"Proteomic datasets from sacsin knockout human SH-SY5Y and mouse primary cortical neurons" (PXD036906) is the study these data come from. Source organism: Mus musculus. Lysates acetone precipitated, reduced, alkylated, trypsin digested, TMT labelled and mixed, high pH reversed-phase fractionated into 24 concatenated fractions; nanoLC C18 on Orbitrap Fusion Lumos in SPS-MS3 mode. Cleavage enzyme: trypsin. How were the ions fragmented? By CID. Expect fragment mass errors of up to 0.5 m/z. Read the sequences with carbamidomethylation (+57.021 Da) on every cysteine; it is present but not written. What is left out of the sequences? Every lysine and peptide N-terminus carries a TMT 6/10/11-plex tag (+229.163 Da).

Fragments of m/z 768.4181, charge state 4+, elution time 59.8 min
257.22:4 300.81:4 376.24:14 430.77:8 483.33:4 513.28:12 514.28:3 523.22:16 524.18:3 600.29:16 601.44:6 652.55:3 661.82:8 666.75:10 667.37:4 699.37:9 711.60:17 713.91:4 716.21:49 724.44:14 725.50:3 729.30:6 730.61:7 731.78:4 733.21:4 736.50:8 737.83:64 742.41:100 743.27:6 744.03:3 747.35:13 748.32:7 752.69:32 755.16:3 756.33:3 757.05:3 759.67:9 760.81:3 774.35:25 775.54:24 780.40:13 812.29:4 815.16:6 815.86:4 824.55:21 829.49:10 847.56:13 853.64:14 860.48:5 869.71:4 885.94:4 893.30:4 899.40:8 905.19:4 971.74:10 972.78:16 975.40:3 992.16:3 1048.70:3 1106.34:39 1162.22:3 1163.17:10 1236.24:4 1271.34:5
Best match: GESKKDDEENYLDLFSHK
Estimated confidence: 0.99
Theoretical neutral mass: 3069.6430 Da | Precursor error: +0.1 ppm | Intensity explained: 39% | Bonds covered: 8 of 17 | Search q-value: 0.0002 | Protein match: KH domain-containing, RNA-binding, signal transduction-associated protein 1 (Khdrbs1, Q60749) | Position in protein: 135-152 | Observed mass: 3069.643 Da
Fragment annotation: y2^2+ = 257.22 | y3^2+ = 300.81 | y1 = 376.24 | b4^2+ or y5^2+ = 430.77 | y2 = 513.28 | y2 iso1 = 514.28 | y3 = 600.29 | y3 iso1 = 601.44 | b11^3+ = 661.82 | b6^2+ = 666.75 | b12^3+ = 699.37 | b7^2+ = 724.44 | y4-18 = 729.30 | y14^3+ or b13^3+ = 737.83 | y4 = 747.35 | y4 iso1 = 748.32 | y11^2+ = 812.29 | b15^3+ = 824.55 | b9^2+ or b16^3+ = 853.64 | y6 = 975.40 | b11^2+ = 992.16 | b12^2+ = 1048.70 | y14^2+ or b13^2+ = 1106.34 | b15^2+ = 1236.24